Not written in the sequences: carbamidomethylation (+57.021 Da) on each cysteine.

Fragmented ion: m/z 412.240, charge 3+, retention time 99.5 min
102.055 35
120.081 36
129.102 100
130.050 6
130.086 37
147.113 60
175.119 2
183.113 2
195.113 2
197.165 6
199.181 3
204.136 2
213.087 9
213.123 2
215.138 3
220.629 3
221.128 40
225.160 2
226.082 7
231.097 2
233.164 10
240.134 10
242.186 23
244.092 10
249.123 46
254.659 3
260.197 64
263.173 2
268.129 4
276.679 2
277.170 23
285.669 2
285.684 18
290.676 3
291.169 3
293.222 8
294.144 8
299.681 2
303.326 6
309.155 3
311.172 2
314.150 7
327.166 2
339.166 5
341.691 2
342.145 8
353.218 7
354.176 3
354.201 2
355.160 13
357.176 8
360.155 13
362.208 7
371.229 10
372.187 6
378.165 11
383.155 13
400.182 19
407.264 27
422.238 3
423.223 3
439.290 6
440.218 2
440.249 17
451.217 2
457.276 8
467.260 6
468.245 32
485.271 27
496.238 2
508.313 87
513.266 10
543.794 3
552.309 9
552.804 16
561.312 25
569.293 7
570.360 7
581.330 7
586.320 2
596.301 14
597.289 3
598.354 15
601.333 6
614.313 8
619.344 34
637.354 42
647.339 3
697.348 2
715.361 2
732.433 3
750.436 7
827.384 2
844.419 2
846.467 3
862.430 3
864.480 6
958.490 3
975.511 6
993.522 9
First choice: IKEQVETFLK (confidence 0.50); alternatively IKQEVETFLK (confidence 0.25)
These differ by one swap of neighbours.
Peak annotations (best match):
147.113,y1
260.197,y2
407.264,y3
204.136,y3²⁺
508.313,y4
254.659,y4²⁺
637.354,y5
864.480,y7
993.522,y8
561.312,y9²⁺
242.186,b2
371.229,b3
598.354,b5
299.681,b5²⁺
975.511,b8
129.102,y1-H2O
130.086,y1-NH3
619.344,y5-H2O
846.467,y7-H2O
552.309,y9-H2O²⁺
552.804,y9-NH3²⁺
225.160,b2-NH3
353.218,b3-H2O
354.201,b3-NH3
581.330,b5-NH3
290.676,b5-H2O²⁺
291.169,b5-NH3²⁺
958.490,b8-NH3
570.360,a5
213.087,internal ET-H2O
221.128,internal TF-CO
231.097,internal ET
249.123,internal TF
339.166,internal EQV-H2O
357.176,internal EQV
360.155,internal ETF-H2O
362.208,internal TFL
378.165,internal ETF
485.271,internal KEQV
102.055,Imm-E
120.081,Imm-F

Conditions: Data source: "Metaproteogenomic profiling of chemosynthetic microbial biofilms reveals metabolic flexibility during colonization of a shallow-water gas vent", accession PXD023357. Recorded for this sample: organism: microbial mat metagenome (Epsilon- and Gammaproteobacteria); material: filamentous microbial biofilm; setting: shallow-water marine gas vent, about 3 m depth; extract: total protein, Laemmli buffer and urea, in-gel trypsin digest; method: label-free nanoLC-MS/MS, C18, Q Exactive HF, data-dependent acquisition. The protease used was trypsin.